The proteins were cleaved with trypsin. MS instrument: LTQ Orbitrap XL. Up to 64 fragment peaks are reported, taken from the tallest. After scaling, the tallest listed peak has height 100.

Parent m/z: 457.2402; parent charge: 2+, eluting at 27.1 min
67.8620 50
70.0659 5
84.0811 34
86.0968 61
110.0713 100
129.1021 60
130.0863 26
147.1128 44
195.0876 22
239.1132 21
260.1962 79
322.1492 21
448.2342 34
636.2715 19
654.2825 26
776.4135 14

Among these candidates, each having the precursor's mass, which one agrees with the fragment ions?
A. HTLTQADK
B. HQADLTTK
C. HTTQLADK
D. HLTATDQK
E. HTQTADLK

The peptide is HTQTADLK (E).

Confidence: very strong
Labelled peaks: 147.1128 is y_1, 260.1962 is y_2, 776.4135 is y_7, 239.1132 is b_2, 654.2825 is b_6, 129.1021 is y_1-H2O, 130.0863 is y_1-NH3, 636.2715 is b_6-H2O, 448.2342 is precursor-H2O^2+, 84.0811 is K-NH3 immonium, 86.0968 is L/I immonium, 110.0713 is H immonium